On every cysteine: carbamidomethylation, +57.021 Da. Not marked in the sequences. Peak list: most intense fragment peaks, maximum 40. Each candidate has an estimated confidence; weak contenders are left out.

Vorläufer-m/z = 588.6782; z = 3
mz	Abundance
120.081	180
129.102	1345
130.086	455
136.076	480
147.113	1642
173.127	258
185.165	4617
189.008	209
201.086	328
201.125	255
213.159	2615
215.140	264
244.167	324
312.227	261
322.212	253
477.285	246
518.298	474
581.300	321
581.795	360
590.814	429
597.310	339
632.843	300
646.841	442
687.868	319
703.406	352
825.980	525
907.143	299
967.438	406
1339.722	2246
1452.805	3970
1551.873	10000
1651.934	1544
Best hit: LVVLCHDRPTVTLLK (90%)
Modifications: only the fixed ones
Cleavages seen: 5 of 14
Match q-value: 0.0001
Peak assignments: y13+ 1551.873; a2+ 185.165; y12+ 1452.805; b2+ 213.159; y11+ 1339.722; y1+ 147.113; y1-H2O+ 129.102; y14++ 825.980; y1-NH3+ 130.086; b12-NH3++ 687.868; TL internal 215.140; b3+ 312.227; TV-CO internal 173.127; TV internal 201.125

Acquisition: The study covers Spodoptera frugiperda and Trichoplusia ni. Digested with trypsin. The software merged each recognised isotope cluster into one peak at charge 1.